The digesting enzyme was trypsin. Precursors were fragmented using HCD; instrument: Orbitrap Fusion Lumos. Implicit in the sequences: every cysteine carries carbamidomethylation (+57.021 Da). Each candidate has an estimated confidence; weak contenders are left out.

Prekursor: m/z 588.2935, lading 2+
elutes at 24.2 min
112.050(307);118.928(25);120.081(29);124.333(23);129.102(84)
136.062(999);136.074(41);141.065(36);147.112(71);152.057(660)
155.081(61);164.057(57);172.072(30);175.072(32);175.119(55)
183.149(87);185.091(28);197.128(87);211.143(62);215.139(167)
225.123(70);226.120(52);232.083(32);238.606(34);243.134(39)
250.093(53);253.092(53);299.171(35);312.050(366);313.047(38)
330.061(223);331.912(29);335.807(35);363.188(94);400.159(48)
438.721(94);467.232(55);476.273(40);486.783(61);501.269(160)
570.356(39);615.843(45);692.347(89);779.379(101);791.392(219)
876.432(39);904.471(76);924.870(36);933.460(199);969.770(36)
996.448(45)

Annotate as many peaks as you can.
{"147.112": "y1 +K", "363.188": "y3 +SE", "476.273": "y4 +I", "692.347": "y6 +SE", "779.379": "y7 +S", "876.432": "y8 +P", "438.721": "y8²⁺", "933.460": "y9 +G", "467.232": "y9²⁺", "243.134": "b2 +EL", "129.102": "y1-H2O", "225.123": "b2-H2O", "215.139": "a2"}

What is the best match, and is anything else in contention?
1. ELGPSSEISEK, probability 99%

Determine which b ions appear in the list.
b2.

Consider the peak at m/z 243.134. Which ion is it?
The peak at m/z 243.134 comes from b2, that is, the first 2 residues (EL), charge 1+.

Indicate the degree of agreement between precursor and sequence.
Against the calculated m/z of 588.2932, the error is +0.6 ppm.